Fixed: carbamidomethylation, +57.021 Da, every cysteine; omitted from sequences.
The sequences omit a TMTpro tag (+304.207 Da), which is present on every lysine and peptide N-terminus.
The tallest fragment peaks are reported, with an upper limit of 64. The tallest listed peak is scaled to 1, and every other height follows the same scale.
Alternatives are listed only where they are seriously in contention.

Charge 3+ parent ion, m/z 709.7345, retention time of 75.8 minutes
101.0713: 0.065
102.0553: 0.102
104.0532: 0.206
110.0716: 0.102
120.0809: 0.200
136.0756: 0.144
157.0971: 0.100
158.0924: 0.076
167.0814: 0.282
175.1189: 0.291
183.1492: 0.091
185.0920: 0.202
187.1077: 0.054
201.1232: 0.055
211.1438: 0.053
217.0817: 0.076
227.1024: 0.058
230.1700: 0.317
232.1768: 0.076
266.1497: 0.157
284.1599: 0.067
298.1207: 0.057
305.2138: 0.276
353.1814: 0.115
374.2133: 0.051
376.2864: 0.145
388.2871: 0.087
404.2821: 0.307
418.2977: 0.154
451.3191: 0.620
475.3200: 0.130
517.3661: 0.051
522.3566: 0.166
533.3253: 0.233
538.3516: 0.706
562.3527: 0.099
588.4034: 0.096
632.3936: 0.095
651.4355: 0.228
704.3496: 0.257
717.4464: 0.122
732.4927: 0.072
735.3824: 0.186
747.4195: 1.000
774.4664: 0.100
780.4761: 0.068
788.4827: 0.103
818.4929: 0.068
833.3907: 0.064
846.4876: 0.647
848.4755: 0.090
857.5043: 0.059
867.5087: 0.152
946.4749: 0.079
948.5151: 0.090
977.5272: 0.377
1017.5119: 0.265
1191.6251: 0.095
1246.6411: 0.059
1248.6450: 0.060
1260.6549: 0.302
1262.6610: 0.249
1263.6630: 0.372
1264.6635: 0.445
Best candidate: LDVDVMPSVSEISK (99%)
Modifications: only the fixed ones
Molecular formula: C81[13C]14H161N17[15N]4O30S
Calculated monoisotopic mass: 2126.1790 Da
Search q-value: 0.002
Observed mass: 2126.182 Da
Order taken from the database: P7-V9
Marked peaks:
101.0713: 0.065 = ?
102.0553: 0.102 = immonium E
104.0532: 0.206 = immonium M
110.0716: 0.102 = ?
120.0809: 0.200 = ?
136.0756: 0.144 = ?
157.0971: 0.100 = internal-PS-CO
158.0924: 0.076 = ?
167.0814: 0.282 = internal-PS-H2O
175.1189: 0.291 = ?
183.1492: 0.091 = ?
185.0920: 0.202 = internal-PS
187.1077: 0.054 = internal-SV
201.1232: 0.055 = internal-IS
211.1438: 0.053 = ?
217.0817: 0.076 = internal-SE
227.1024: 0.058 = ?
230.1700: 0.317 = ?
232.1768: 0.076 = ?
266.1497: 0.157 = internal-PSV-H2O
284.1599: 0.067 = internal-PSV
298.1207: 0.057 = ?
305.2138: 0.276 = whole tag
353.1814: 0.115 = ?
374.2133: 0.051 = ?
376.2864: 0.145 = ?
388.2871: 0.087 = ?
404.2821: 0.307 = ?
418.2977: 0.154 = b1+
451.3191: 0.620 = y1+
475.3200: 0.130 = ?
517.3661: 0.051 = ?
522.3566: 0.166 = ?
533.3253: 0.233 = b2+
538.3516: 0.706 = y2+
562.3527: 0.099 = ?
588.4034: 0.096 = ?
632.3936: 0.095 = b3+
651.4355: 0.228 = y3+
704.3496: 0.257 = ?
717.4464: 0.122 = ?
732.4927: 0.072 = ?
735.3824: 0.186 = ?
747.4195: 1.000 = b4+
774.4664: 0.100 = ?
780.4761: 0.068 = y4+
788.4827: 0.103 = ?
818.4929: 0.068 = a5+
833.3907: 0.064 = ?
846.4876: 0.647 = b5+
848.4755: 0.090 = ?
857.5043: 0.059 = ?
867.5087: 0.152 = y5+
946.4749: 0.079 = ?
948.5151: 0.090 = ?
977.5272: 0.377 = b6+
1017.5119: 0.265 = ?
1191.6251: 0.095 = ?
1246.6411: 0.059 = ?
1248.6450: 0.060 = ?
1260.6549: 0.302 = ?
1262.6610: 0.249 = ?
1263.6630: 0.372 = ?
1264.6635: 0.445 = ?

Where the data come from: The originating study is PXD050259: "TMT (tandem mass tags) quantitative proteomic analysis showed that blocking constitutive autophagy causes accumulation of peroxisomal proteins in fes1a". Derived from Arabidopsis thaliana. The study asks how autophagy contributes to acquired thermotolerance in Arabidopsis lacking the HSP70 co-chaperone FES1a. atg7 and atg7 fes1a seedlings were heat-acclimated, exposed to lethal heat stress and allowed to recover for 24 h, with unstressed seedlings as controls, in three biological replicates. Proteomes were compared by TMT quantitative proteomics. The digest was prepared with trypsin. Spectra from Q Exactive HF, fragmentation method HCD.